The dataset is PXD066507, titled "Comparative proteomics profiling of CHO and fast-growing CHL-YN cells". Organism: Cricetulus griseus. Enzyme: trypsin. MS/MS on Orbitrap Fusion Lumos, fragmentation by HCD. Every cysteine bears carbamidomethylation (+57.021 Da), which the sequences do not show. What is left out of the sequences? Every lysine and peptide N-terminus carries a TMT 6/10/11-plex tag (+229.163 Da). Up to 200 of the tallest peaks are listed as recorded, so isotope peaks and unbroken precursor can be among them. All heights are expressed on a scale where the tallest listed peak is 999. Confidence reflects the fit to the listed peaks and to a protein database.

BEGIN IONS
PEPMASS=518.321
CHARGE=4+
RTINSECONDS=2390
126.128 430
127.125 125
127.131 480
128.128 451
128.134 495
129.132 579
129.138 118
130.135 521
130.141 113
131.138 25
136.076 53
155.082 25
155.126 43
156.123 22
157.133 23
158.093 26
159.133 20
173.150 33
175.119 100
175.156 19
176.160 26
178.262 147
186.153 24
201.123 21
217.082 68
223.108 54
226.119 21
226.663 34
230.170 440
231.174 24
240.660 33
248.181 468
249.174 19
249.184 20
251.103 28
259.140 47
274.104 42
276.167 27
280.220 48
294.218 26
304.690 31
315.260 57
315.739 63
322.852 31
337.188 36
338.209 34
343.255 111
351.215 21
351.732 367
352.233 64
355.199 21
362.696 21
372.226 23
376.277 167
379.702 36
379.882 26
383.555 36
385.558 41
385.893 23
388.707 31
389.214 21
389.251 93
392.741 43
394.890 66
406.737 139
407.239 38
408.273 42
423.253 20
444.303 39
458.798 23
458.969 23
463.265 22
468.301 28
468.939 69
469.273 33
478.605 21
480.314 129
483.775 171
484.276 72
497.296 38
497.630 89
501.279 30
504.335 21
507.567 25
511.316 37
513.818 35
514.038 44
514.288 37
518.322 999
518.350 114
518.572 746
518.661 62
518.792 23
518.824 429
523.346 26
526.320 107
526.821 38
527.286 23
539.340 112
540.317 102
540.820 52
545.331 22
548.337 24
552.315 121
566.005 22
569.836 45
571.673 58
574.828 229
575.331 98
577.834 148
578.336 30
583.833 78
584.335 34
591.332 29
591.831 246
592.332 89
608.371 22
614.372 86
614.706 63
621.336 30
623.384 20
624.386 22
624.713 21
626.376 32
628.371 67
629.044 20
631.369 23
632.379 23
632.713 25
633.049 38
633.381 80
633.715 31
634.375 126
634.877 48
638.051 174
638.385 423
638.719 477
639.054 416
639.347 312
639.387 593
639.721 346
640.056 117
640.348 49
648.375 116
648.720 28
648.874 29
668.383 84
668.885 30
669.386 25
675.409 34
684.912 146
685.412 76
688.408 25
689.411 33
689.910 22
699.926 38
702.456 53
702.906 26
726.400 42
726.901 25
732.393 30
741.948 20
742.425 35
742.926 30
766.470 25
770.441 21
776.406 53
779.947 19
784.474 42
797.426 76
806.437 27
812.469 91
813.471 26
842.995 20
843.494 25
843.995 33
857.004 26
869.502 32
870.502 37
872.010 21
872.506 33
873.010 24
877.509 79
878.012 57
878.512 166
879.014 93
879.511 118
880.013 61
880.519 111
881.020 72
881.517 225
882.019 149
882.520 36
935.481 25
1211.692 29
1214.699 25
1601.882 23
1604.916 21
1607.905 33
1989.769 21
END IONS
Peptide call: KDITKEEYK, firm
Mods: only the fixed ones
Molecular formula: C83[13C]16H164N16[15N]4O26
Calculated monoisotopic mass: 2069.2544 Da
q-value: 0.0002
Annotated peaks: p++++ 518.322, p++++ iso1 518.572, tag reporter 129.132, tag reporter 130.135, tag reporter 128.134, tag reporter 127.131, tag reporter 128.128, cleaved tag 230.170, tag reporter 126.128, p++++ iso2 518.824, b2++ 351.732, y1 376.277, y7++ 684.912, tag reporter 127.125, tag reporter 129.138, tag reporter 130.141, y2 539.340, y3 668.383, y7++ iso1 685.412, y4 797.426, y6++ 628.371, b2++ iso1 352.233, imm(Y) 136.076, b2 702.456, b3++ 408.273, b7+++ 511.316, y8++ 742.425, p-H2O++++ 513.818, y8++ iso1 742.926, b6+++ 468.301, b1++ 294.218, tag reporter 131.138, y3 iso1 669.386, b7++ 766.470, cleaved tag iso1 231.174, b4++ 458.798